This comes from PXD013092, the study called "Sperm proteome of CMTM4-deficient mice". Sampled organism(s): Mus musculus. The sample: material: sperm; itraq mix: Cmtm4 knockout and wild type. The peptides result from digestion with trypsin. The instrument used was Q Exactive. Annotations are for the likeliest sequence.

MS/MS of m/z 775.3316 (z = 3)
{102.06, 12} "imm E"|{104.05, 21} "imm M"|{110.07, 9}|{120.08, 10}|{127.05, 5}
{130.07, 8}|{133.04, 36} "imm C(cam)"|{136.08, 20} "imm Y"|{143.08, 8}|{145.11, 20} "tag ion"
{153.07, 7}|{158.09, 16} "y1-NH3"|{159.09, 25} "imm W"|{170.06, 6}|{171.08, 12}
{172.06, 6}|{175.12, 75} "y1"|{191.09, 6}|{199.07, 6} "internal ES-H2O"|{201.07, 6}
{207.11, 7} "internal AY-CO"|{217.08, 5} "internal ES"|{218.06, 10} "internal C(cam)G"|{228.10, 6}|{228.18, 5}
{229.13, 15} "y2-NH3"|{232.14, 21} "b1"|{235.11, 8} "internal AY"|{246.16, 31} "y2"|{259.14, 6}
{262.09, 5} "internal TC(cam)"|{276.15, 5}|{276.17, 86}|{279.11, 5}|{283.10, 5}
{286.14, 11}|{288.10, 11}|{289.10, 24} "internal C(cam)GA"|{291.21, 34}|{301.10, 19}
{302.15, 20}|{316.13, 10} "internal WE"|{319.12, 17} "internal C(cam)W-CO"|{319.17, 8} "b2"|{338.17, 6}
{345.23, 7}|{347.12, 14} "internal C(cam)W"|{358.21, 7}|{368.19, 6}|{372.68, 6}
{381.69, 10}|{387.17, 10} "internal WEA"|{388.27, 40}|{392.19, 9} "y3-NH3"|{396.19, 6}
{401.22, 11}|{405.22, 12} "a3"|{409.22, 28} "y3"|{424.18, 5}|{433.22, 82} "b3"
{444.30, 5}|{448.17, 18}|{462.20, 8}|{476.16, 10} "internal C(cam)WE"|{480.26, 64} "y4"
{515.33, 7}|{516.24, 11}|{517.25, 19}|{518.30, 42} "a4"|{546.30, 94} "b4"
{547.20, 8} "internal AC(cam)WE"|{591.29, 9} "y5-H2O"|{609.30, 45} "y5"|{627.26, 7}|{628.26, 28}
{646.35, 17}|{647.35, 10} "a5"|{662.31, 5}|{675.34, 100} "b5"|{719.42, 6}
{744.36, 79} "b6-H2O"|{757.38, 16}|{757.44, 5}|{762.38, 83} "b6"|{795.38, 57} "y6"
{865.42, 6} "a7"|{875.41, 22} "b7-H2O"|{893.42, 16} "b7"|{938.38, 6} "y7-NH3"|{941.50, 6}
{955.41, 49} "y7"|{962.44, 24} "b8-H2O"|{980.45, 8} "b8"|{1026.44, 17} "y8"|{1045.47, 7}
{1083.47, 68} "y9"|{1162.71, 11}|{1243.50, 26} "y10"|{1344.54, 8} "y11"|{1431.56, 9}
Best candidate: (itraq4)-SSNLESMSTC(cam)GAC(cam)WEAYAR
Match probability: 0.99
Other contenders: none close
Elemental formula: C92[13C]3H146N27[15N]O34S3
Calculated mass: 2322.9789 Da
Precursor error: -2.6 ppm
Protein match: Damage-control phosphatase ARMT1 (Armt1, A6H630)
Residues: 304-322
Measured neutral mass: 2322.973 Da
Order taken from the database: none